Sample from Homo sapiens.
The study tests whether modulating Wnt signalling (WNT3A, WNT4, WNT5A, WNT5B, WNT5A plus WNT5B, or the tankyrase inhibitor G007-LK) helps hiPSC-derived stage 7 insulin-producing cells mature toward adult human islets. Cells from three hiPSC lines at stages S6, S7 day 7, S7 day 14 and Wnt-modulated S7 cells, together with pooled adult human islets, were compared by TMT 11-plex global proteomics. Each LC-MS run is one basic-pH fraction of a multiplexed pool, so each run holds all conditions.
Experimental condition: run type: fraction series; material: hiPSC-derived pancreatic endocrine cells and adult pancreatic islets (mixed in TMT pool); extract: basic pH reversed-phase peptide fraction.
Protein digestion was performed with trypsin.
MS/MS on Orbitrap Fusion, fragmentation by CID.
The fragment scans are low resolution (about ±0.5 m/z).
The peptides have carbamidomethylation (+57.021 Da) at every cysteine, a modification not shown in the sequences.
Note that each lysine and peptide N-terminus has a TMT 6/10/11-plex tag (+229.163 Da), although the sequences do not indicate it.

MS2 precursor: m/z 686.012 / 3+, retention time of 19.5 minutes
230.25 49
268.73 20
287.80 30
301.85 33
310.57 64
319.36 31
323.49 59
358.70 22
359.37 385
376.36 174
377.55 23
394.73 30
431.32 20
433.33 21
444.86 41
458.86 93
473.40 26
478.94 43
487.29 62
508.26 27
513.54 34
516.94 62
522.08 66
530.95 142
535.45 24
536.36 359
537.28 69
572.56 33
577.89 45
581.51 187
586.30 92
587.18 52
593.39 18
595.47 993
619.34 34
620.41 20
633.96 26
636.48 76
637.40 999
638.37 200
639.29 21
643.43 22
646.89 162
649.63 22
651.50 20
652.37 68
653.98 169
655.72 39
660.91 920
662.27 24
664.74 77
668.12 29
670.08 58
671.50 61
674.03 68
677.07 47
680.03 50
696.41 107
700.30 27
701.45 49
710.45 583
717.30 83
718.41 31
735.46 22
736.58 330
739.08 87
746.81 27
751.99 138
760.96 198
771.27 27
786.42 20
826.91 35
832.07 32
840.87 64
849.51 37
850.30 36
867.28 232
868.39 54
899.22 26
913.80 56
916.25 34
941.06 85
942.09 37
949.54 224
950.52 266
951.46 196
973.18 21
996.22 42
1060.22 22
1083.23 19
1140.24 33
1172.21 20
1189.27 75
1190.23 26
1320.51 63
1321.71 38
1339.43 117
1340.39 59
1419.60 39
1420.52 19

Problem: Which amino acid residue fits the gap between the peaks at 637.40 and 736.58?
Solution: The separation is 99.18, consistent with valine (V) at residue mass 99.07.

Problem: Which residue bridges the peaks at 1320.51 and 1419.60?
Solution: Delta = 99.09; match: valine (V) (residue mass 99.07).

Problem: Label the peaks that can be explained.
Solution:
376.36,y1
536.36,y2
637.40,y3
736.58,y4
867.28,y5
473.40,b2
717.30,b4
359.37,b4(2+)
458.86,b6(2+)
487.29,b7(2+)
530.95,b8(2+)
595.47,b9(2+)
1320.51,b10
660.91,b10(2+)
1419.60,b11
710.45,b11(2+)
760.96,b12(2+)
619.34,y3-H2O
849.51,y5-H2O
586.30,b9-H2O(2+)
751.99,b12-H2O(2+)
377.55,y1 M+1
537.28,y2 M+1
638.37,y3 M+1
868.39,y5 M+1
1420.52,b11 M+1

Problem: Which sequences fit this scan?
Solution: SREDAQGSEMVTCK
Confidence in the match: 0.99
Lower-ranked matches: n/a

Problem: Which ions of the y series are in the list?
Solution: y1, y2, y3, y4 and y5.